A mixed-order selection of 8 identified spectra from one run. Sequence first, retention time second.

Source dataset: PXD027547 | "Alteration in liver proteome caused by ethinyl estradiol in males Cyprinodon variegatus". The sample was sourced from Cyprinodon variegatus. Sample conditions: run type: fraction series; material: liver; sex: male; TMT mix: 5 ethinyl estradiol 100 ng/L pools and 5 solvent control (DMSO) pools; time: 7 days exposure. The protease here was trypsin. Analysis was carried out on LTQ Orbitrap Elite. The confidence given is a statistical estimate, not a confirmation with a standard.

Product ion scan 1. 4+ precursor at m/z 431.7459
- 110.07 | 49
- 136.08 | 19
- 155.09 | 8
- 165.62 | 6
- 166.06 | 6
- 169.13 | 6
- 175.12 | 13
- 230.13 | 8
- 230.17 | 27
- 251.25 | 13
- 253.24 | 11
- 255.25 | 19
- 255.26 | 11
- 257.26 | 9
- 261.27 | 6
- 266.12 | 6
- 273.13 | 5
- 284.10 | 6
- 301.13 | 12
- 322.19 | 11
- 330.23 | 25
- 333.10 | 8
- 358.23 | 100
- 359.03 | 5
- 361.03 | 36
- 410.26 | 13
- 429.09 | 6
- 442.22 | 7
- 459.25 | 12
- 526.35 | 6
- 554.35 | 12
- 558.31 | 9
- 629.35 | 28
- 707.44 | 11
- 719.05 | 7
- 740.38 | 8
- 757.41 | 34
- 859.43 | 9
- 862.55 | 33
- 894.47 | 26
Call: [TMT6plex]-QPVLYHQAVHFR, probability 99%
Peaks accounted for: immonium H (110.07) | immonium Y (136.08) | y1 (175.12) | y3^2+ (230.13) | cleaved tag (230.17) | HQ internal (266.12) | YH-CO internal (273.13) | YH internal (301.13) | y2 (322.19) | a1 (330.23) | b1 (358.23) | y3-NH3 (442.22) | y3 (459.25) | a3 (526.35) | b3 (554.35) | y4 (558.31) | y5 (629.35) | y6-NH3 (740.38) | y6 (757.41) | y7 (894.47)
Eluted at 71.1 min

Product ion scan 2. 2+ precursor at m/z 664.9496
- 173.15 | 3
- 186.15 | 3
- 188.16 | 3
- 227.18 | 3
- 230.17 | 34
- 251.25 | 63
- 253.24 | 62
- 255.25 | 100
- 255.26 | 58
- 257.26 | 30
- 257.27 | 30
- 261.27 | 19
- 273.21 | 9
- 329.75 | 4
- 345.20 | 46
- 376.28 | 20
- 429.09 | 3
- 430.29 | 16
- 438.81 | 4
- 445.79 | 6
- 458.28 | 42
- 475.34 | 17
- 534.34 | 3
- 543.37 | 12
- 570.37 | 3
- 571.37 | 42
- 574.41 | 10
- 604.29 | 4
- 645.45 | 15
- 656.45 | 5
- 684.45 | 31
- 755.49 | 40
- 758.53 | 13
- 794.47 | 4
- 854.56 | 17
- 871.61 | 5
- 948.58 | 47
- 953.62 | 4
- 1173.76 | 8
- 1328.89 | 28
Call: [TMT6plex]-DLLLAVVK[TMT6plex], probability 99%
Peaks accounted for: cleaved tag (230.17) | b1 (345.20) | y1 (376.28) | a2 (430.29) | b2 (458.28) | y2 (475.34) | a3 (543.37) | b3 (571.37) | y3 (574.41) | y4 (645.45) | a4 (656.45) | b4 (684.45) | b5 (755.49) | y5 (758.53) | b6 (854.56) | y6 (871.61) | b7 (953.62) | precursor (1328.89)
Eluted at 147.1 min

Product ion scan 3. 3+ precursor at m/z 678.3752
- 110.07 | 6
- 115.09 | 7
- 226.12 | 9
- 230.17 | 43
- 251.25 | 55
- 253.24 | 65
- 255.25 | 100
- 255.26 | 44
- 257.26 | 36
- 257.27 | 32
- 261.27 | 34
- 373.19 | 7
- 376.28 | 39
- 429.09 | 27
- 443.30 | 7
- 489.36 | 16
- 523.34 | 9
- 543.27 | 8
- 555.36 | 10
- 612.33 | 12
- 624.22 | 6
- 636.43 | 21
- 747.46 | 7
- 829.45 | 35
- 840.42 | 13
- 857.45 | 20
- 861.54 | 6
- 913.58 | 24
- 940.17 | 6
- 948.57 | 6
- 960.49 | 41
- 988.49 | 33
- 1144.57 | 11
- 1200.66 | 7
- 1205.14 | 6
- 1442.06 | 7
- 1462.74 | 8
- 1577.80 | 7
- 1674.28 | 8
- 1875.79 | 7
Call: [TMT6plex]-NREPMMPSPQFIK[TMT6plex], probability 99%
Peaks accounted for: cleaved tag (230.17) | PQF internal (373.19) | y1 (376.28) | y2 (489.36) | b7^2+ (543.27) | b3-NH3 (612.33) | y3 (636.43) | y4-NH3 (747.46) | a5 (829.45) | b5-NH3 (840.42) | b5 (857.45) | y5 (861.54) | y6 (948.57) | a6 (960.49) | b6 (988.49)
Eluted at 103.8 min

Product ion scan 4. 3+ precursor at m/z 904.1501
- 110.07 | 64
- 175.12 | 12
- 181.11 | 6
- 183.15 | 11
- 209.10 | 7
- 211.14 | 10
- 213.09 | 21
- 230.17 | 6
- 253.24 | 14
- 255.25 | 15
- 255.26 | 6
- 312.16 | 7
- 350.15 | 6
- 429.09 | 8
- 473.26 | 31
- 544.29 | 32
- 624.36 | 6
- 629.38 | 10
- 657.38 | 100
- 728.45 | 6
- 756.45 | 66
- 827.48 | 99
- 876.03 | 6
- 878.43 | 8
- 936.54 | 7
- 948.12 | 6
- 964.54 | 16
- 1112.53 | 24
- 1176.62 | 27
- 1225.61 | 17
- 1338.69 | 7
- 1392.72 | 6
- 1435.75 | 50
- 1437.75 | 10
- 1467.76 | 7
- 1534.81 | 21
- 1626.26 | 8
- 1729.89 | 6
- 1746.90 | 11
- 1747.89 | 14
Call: [TMT6plex]-AGDALVAHPDVPLISFTGSTGTAQR, probability 99%
Peaks accounted for: immonium H (110.07) | y1 (175.12) | AH-CO internal (181.11) | PL-CO internal (183.15) | AH internal (209.10) | PL internal (211.14) | PD internal (213.09) | cleaved tag (230.17) | PDV internal (312.16) | HPD internal (350.15) | b3 (473.26) | b4 (544.29) | a5 (629.38) | b5 (657.38) | a6 (728.45) | b6 (756.45) | b7 (827.48) | y9 (878.43) | a8 (936.54) | b8 (964.54) | y11 (1112.53) | b10 (1176.62) | y12 (1225.61) | y13 (1338.69) | y14 (1435.75) | y15 (1534.81) | y17 (1746.90) | y17 iso1 (1747.89)
Eluted at 134.6 min

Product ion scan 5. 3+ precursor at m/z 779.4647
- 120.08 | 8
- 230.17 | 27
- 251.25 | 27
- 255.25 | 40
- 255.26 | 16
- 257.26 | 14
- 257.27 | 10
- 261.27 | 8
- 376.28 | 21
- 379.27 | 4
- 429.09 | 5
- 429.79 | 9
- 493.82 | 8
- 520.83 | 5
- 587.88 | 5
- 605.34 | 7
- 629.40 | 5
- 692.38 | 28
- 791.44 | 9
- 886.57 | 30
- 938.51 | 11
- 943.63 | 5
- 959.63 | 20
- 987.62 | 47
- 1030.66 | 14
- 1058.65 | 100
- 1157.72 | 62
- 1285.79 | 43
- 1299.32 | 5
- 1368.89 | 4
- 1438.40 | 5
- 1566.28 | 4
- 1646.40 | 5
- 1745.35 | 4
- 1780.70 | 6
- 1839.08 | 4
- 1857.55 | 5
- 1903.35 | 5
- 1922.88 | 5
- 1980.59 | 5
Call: [TMT6plex]-K[TMT6plex]VAETAVQLFVSNDK[TMT6plex], probability 99%
Peaks accounted for: immonium F (120.08) | cleaved tag (230.17) | y1 (376.28) | b3^2+ (379.27) | b6-H2O^2+ (520.83) | y3 (605.34) | y4 (692.38) | y5 (791.44) | b4 (886.57) | y6 (938.51) | b5 (987.62) | a6 (1030.66) | b6 (1058.65) | b7 (1157.72) | b8 (1285.79)
Eluted at 133.8 min

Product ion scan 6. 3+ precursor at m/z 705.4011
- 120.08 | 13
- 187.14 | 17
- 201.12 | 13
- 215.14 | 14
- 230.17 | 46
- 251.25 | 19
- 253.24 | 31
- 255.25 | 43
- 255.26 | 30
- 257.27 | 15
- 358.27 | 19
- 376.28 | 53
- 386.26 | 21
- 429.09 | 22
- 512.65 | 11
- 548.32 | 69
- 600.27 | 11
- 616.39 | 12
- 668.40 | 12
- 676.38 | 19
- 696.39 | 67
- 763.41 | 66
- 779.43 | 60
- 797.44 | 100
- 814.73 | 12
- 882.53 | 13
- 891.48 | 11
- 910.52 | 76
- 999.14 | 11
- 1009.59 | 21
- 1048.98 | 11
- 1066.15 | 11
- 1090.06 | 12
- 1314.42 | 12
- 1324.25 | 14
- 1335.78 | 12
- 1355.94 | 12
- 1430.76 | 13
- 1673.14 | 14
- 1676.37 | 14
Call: [TMT6plex]-GVYFTLVTLQSQGDK[TMT6plex], probability 99%
Peaks accounted for: immonium F (120.08) | TL-CO internal (187.14) | VT internal (201.12) | TL internal (215.14) | cleaved tag (230.17) | a2 (358.27) | y1 (376.28) | b2 (386.26) | y3 (548.32) | a4 (668.40) | y4 (676.38) | b4 (696.39) | y5 (763.41) | b5-H2O (779.43) | b5 (797.44) | a6 (882.53) | y6 (891.48) | b6 (910.52) | b7 (1009.59)
Eluted at 153.7 min

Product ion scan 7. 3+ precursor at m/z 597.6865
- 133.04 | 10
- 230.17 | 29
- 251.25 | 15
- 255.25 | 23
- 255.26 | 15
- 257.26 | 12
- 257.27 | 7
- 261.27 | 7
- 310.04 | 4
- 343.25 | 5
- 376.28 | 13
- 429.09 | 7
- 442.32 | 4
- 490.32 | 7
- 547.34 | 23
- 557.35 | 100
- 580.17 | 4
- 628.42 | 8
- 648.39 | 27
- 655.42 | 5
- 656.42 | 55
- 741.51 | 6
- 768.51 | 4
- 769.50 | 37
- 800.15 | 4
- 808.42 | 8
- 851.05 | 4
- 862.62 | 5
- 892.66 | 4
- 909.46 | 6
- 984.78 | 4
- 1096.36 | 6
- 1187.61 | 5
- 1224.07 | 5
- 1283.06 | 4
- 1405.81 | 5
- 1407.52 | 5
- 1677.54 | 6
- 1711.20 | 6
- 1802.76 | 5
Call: [TMT6plex]-LVDVIITC[Carbamidomethyl]TGNK[TMT6plex], probability 99%
Peaks accounted for: immonium C(cam) (133.04) | cleaved tag (230.17) | b1 (343.25) | y1 (376.28) | b2 (442.32) | y2 (490.32) | y3 (547.34) | b3 (557.35) | a4 (628.42) | y4 (648.39) | b4 (656.42) | a5 (741.51) | b5 (769.50) | y5 (808.42) | y6 (909.46)
Eluted at 140.2 min

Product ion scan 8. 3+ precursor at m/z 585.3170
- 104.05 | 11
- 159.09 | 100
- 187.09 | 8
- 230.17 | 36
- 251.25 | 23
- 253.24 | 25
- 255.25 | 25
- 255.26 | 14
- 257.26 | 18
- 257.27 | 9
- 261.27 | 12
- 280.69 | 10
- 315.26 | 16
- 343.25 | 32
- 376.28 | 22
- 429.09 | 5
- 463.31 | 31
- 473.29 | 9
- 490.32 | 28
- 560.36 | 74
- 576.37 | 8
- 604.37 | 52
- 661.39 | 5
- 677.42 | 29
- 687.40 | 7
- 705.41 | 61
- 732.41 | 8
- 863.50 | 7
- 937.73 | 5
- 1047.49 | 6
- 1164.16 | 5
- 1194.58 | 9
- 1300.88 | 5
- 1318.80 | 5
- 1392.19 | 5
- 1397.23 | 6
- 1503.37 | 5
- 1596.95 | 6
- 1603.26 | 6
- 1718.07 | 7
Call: [TMT6plex]-IFNTWMGDPSK[TMT6plex], probability 99%
Peaks accounted for: immonium M (104.05) | immonium W (159.09) | cleaved tag (230.17) | y3^2+ (280.69) | a1 (315.26) | b1 (343.25) | y1 (376.28) | y2 (463.31) | b2 (490.32) | y3 (560.36) | a3 (576.37) | b3 (604.37) | a4 (677.42) | b4-H2O (687.40) | b4 (705.41) | y5 (732.41) | b8 (1194.58)
Eluted at 145.4 min